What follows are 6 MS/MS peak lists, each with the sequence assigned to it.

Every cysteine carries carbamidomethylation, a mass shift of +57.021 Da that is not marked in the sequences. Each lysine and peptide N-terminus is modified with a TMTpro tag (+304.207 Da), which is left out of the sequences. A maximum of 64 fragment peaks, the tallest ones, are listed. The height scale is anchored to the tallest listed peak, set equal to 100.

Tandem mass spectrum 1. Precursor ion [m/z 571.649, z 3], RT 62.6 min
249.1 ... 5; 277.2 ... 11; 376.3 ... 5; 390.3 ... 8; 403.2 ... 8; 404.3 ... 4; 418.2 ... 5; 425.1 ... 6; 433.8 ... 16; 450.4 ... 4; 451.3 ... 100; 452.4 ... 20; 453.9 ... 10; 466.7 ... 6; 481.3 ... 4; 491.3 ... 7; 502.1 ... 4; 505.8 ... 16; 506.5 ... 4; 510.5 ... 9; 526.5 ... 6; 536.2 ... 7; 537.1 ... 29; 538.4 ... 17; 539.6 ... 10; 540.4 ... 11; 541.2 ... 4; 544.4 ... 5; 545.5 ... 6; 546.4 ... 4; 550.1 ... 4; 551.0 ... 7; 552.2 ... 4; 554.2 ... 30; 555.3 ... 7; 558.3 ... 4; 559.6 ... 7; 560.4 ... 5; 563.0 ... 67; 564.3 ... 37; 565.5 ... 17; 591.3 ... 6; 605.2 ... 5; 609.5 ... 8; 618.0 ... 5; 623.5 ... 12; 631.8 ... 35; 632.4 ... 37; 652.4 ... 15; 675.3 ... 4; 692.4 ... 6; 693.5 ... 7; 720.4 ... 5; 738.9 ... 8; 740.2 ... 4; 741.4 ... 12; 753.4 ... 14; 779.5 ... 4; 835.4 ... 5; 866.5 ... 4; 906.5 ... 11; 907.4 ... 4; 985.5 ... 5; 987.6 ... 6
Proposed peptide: ASQEDANEIK (99%)
Matched intensity: 32%
Protein: E3 ubiquitin-protein ligase BRE1A (RNF20, Q5VTR2)
Location: 552-561
Residues the ladder does not order: S2-Q3
Interpreted peaks: {"y1": 451.3, "y2": 564.3, "b9 2+": 631.8, "y1 iso1": 452.4, "b6": 906.5, "b6 2+": 453.9, "y3": 693.5, "b3": 591.3, "b1": 376.3, "b5": 835.4, "b4": 720.4, "b6 iso1": 907.4}

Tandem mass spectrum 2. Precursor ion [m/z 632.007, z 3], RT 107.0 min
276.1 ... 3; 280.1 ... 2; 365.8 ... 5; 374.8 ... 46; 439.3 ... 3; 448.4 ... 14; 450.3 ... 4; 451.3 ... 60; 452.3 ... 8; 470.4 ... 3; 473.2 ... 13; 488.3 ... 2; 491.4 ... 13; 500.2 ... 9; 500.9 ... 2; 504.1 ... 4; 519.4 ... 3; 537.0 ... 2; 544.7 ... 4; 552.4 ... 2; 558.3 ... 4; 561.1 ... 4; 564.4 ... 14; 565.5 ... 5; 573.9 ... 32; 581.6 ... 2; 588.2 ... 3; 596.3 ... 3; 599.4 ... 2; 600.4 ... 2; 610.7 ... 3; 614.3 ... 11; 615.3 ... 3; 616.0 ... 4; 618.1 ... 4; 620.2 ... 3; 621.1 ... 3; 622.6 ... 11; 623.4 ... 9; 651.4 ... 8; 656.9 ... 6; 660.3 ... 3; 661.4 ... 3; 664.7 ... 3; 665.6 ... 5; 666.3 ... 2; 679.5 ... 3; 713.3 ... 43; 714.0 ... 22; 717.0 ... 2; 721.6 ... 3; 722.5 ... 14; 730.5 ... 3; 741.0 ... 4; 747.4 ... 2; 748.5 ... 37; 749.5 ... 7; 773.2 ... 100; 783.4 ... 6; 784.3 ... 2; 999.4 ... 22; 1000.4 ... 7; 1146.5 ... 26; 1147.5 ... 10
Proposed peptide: DFSESEFPSIK (99%)
Matched intensity: 60%
Protein: Centromere-associated protein E (CENPE, Q02224)
Location: 2245-2255
Residues the ladder does not order: D1-S3, S5-E6
Interpreted peaks: {"y1": 451.3, "y4 2+": 374.8, "b10-H2O 2+": 713.3, "y4": 748.5, "b7 2+": 573.9, "b7": 1146.5, "b6": 999.4, "y5 2+": 448.4, "y2": 564.4, "b10 2+": 722.5, "b6-H2O 2+": 491.4, "b8 2+": 622.6, "b7 iso1": 1147.5, "b6 2+": 500.2, "y3": 651.4, "y1 iso1": 452.3, "b6 iso1": 1000.4, "y4 iso1": 749.5, "b4": 783.4, "y2 iso1": 565.5, "y8 2+": 621.1, "y4-H2O": 730.5, "b4 iso1": 784.3}

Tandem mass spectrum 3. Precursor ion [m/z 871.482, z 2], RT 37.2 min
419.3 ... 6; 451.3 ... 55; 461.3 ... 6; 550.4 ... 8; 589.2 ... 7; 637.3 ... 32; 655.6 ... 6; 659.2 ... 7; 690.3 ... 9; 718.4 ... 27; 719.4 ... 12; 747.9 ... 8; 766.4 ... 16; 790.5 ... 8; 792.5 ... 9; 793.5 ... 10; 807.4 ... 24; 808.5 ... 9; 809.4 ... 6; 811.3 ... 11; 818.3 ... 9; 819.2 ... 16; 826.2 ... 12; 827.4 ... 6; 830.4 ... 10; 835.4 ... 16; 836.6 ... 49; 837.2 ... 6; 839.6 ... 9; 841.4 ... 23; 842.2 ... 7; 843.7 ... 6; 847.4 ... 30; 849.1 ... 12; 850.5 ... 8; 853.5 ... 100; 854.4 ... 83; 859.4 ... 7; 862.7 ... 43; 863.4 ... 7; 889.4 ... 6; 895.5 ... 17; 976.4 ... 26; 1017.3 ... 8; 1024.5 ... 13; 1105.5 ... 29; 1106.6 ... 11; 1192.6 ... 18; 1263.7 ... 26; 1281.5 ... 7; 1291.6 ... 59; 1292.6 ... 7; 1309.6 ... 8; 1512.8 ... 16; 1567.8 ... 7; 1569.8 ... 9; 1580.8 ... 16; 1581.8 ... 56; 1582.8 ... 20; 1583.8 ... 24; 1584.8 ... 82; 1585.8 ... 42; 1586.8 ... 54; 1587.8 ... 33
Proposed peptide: RQEEEESVK (99%)
Matched intensity: 35%
Protein: YTH domain-containing family protein 2 (YTHDF2, Q9Y5A9)
Location: 563-571
Residues the ladder does not order: none
Interpreted peaks: {"b8": 1291.6, "y1": 451.3, "precursor-H2O 2+": 862.7, "y3": 637.3, "b4": 847.4, "b6": 1105.5, "b3": 718.4, "y8-H2O or a8": 1263.7, "b5": 976.4, "b7": 1192.6, "y5": 895.5, "y4": 766.4, "y6": 1024.5, "b3 iso1": 719.4, "b6 iso1": 1106.6, "b4-NH3": 830.4, "a3": 690.3, "y2": 550.4, "b8 iso1": 1292.6, "b2": 589.2, "y8": 1281.5, "b1": 461.3}

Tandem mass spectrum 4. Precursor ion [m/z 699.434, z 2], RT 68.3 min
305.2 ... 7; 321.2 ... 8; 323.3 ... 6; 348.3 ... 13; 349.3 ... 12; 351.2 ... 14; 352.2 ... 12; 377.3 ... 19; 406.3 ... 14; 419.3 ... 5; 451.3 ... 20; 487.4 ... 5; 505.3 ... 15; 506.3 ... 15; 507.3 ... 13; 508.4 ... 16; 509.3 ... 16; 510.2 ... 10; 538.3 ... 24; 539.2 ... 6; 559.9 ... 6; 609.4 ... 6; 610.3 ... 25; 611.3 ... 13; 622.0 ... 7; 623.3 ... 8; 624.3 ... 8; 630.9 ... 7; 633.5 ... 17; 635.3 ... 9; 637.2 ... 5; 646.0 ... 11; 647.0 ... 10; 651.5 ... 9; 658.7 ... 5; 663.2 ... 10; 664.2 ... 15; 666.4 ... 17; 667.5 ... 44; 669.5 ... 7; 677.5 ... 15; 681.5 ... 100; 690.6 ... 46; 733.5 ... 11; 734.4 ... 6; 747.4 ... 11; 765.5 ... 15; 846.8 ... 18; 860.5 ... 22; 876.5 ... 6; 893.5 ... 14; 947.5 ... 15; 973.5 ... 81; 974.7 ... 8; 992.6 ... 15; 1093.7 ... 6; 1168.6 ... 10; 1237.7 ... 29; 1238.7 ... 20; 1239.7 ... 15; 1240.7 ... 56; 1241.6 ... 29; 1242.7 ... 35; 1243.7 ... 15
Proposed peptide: TVQNLSK (99%)
Matched intensity: 23%
Protein: MAX gene-associated protein (MGA, Q8IWI9)
Location: 2097-2103
Residues the ladder does not order: none
Interpreted peaks: {"precursor-H2O 2+": 690.6, "y2": 538.3, "b5": 860.5, "y1": 451.3, "b3 or y3-H2O": 633.5, "b2": 505.3, "y6": 992.6, "b6": 947.5, "y4": 765.5, "y5": 893.5, "b1": 406.3, "b4": 747.4, "y3": 651.5, "y2 iso1": 539.2, "y5-NH3": 876.5, "b2-H2O": 487.4}

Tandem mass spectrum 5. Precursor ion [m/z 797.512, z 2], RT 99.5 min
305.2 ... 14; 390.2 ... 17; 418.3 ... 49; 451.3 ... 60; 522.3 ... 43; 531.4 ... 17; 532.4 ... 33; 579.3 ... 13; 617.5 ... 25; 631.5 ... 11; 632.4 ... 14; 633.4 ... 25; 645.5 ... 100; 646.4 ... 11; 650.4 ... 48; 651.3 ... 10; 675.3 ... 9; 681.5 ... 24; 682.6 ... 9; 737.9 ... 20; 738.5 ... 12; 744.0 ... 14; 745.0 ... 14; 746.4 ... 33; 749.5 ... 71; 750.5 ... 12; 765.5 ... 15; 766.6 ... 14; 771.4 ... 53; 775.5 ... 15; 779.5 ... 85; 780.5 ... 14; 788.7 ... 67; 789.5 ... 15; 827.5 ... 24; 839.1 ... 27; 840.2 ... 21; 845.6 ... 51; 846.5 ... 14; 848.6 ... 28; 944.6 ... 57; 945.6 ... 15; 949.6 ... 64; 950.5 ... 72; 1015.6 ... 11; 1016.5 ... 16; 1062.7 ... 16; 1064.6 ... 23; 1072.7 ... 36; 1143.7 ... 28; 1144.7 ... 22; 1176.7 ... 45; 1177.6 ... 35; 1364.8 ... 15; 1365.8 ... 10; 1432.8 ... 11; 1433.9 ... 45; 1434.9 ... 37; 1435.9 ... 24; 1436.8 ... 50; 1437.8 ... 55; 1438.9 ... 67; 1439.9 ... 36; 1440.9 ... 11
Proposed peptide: LNITVVQAK (99%)
Matched intensity: 54%
Protein: Toll-interacting protein (TOLLIP, Q9H0E2)
Location: 55-63
Residues the ladder does not order: none
Interpreted peaks: {"b3": 645.5, "y4": 749.5, "precursor-H2O 2+": 788.7, "y6": 949.6, "y1": 451.3, "b6": 944.6, "b5": 845.6, "b1": 418.3, "y3": 650.4, "y8": 1176.7, "y2": 522.3, "b7": 1072.7, "y8 iso1": 1177.6, "b2": 532.4, "b4": 746.4, "b8": 1143.7, "y5": 848.6, "y3-NH3": 633.4, "a3": 617.5, "b5-H2O": 827.5, "b8 iso1": 1144.7, "a1": 390.2, "y7": 1062.7, "b6 iso1": 945.6, "b5 iso1": 846.5, "y3-H2O": 632.4, "y4 iso1": 750.5, "b3 iso1": 646.4, "y3 iso1": 651.3}

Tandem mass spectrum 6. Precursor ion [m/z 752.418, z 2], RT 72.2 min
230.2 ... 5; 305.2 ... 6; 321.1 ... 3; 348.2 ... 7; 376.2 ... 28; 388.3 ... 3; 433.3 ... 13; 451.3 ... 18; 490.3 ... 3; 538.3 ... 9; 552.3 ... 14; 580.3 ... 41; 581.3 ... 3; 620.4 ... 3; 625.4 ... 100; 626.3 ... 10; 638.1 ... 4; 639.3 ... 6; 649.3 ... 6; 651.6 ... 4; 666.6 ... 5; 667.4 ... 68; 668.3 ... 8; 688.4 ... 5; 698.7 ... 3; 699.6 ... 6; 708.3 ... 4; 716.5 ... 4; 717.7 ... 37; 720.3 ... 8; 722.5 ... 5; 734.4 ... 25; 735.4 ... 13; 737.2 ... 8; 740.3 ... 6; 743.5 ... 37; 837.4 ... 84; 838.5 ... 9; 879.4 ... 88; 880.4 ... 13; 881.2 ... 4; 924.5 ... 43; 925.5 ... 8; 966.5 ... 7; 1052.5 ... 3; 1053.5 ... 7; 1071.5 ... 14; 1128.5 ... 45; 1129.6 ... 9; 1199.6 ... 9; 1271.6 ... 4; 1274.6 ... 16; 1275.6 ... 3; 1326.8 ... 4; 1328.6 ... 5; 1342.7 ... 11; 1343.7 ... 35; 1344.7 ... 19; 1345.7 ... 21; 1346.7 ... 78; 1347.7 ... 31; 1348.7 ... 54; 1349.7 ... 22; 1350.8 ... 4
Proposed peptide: AGFSPDSSK (99%)
Matched intensity: 59%
Protein: Mediator of RNA polymerase II transcription subunit 26 (MED26, O95402)
Location: 370-378
Residues the ladder does not order: none
Interpreted peaks: {"y3": 625.4, "b6": 879.4, "y5": 837.4, "b4": 667.4, "y8": 1128.5, "y6": 924.5, "b3": 580.3, "precursor-H2O 2+": 743.5, "b1": 376.2, "y1": 451.3, "a3": 552.3, "y7": 1071.5, "b6 iso1": 880.4, "b2": 433.3, "y3 iso1": 626.3, "y5 iso1": 838.5, "y2": 538.3, "y8 iso1": 1129.6, "y6 iso1": 925.5, "b4 iso1": 668.3, "b7": 966.5, "a1": 348.2, "b4-H2O": 649.3, "a4": 639.3, "y4": 740.3, "y4-H2O": 722.5, "b3 iso1": 581.3}

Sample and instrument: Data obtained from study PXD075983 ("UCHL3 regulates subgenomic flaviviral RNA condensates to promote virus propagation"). The origin of the sample is Homo sapiens. The sample: strain: HEK293; material: streptavidin pulldown of cell lysate; extract: biotinylated proteins (BASU proximity labelling, streptavidin enrichment); mixed conditions: ZIKV sfRNA-BoxB or control RNA motif, Zika virus or mock infection. Proteolysis: trypsin. Instrument: Q Exactive HF (fragmentation by CID). Fragments were measured at unit resolution, so match them within 0.5 m/z.